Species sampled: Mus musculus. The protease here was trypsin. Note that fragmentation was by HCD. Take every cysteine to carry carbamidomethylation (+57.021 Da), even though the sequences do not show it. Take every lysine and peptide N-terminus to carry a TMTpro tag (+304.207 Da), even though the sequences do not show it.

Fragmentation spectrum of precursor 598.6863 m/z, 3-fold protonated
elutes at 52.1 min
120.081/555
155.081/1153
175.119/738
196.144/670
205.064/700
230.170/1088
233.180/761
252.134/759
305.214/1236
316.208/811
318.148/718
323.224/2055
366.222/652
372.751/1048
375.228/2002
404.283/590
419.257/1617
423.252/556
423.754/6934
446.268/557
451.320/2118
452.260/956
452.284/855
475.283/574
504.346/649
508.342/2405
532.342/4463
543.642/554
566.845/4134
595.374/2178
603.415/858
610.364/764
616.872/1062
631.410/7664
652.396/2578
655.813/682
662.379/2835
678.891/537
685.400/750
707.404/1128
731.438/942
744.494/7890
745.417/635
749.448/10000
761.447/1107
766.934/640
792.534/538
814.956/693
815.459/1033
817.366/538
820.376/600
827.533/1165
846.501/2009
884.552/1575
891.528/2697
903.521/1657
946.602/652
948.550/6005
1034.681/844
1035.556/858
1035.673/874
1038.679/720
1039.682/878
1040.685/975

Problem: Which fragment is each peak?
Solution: 451.320 (y1 +K), 508.342 (y2 +G), 595.374 (y3 +S), 652.396 (y4 +G), 749.448 (y5 +P), 375.228 (y5^2), 846.501 (y6 +P), 423.754 (y6^2), 903.521 (y7 +G), 452.260 (y7^2), 419.257 (b1 +N), 532.342 (b2 +I), 631.410 (b3 +V), 744.494 (b4 +L), 891.528 (b5 +M(ox)), 948.550 (b6 +G), 731.438 (y5-H2O), 366.222 (y5-H2O^2), 827.533 (b5-CH4SO), 884.552 (b6-CH4SO), 504.346 (a2), 603.415 (a3), 155.081 (int(GP)), 205.064 (int(M(ox)G)), 252.134 (int(GPP)), 318.148 (int(LM(ox)G)), 305.214 (cleaved tag)

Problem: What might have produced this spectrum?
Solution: NIVLM(ox)GPPGSGK [99%]

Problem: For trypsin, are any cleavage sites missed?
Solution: The peptide contains none.

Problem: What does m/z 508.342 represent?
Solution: The peak at m/z 508.342 is y2: the last 2 residues (GK), charge 1+.

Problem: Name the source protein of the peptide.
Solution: Threonine synthase-like 1 (Thnsl1, Q8BH55), residues 57 to 68.

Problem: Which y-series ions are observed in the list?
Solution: y1, y2, y3, y4, y5, y6 and y7.